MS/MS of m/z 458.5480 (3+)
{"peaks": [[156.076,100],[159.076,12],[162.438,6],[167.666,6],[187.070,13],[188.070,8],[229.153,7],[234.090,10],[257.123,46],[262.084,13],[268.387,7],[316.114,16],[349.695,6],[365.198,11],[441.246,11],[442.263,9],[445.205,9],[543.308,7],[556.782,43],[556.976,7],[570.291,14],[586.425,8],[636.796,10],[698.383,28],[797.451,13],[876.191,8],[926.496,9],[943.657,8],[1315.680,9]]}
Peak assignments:
156.076 → y1 +H
257.123 → y2 +T
441.246 → y4 +AI
570.291 → y5 +E
698.383 → y6 +K
349.695 → y6^2
797.451 → y7 +V
926.496 → y8 +E
556.782 → y10^2 +GE
636.796 → y11^2 +C[Carbamidomethyl]
262.084 → b2 +TC[Carbamidomethyl]
234.090 → a2
159.076 → int. GE-CO
187.070 → int. GE
316.114 → int. GEE
442.263 → int. KEAI
Candidates, best first:
1. TC[Carbamidomethyl]GEEVKEAITH (confidence 99%)
PTMs: carbamidomethylation on C2
Monoisotopic mass: 1372.6293 Da
Explained intensity: 78%
Bonds covered: 9 of 11
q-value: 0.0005
Stretches of unproven order: G3-E4, A9-I10

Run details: Protease: chymotrypsin. Spectra from Q Exactive, fragmentation method HCD.